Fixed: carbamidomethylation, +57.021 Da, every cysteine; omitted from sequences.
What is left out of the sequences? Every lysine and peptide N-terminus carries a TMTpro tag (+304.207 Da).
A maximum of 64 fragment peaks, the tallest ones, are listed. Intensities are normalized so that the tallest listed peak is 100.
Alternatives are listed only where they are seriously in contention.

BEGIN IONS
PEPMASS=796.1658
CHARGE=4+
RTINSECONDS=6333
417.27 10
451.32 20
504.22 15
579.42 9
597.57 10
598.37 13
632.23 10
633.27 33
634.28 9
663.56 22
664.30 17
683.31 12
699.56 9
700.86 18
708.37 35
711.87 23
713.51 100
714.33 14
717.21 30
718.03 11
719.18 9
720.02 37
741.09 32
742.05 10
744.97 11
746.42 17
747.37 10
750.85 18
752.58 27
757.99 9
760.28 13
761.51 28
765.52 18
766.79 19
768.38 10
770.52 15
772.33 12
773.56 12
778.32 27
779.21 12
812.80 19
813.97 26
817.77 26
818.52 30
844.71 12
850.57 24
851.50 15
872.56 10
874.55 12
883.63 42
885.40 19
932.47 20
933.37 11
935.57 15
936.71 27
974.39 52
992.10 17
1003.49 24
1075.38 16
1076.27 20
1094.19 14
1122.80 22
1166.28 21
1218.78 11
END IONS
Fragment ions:
ion	m/z
b15(2+)	883.63
b12(2+)	720.02
y5	633.27
y20(2+)	1122.80
y21(2+)	1166.28
y8	932.47
b18(2+)	1076.27
y13(2+)	765.52
y6	746.42
y4	504.22
b13(2+)	770.52
y19(2+)	1094.19
y8 13C	933.37
b21(2+)	1218.78
y15(2+)	872.56
y6 13C	747.37
y5 13C	634.28
Call: SVTTSASGSENLTLIQQEVDALEELSR [very likely]
Elemental formula: C127[13C]7H226N34[15N]2O52; Theoretical neutral mass: 3180.6322 Da; Precursor error: +0.6 ppm; Backbone bonds with an ion: 12 of 26; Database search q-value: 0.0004; Protein's organism: Homo sapiens; Neutral mass: 3180.634 Da; Order not fixed by the main ion series: S1-A6, S9-L12, Q16-E18, D20-A21, E24-R27

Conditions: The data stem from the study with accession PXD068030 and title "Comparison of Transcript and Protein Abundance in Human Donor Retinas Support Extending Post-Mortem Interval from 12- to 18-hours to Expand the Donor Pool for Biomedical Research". Organism of origin: Homo sapiens. Conditions of this sample: material: retina (macular punch inferior to fovea); mixed in multiplex: post-mortem interval 12 h and 18 h, 7 donors; fraction: high pH fraction 21% acetonitrile. Proteins were subjected to digestion with trypsin. Setup: Orbitrap Eclipse, CID. Low-resolution MS/MS; allow 0.5 m/z on fragment masses.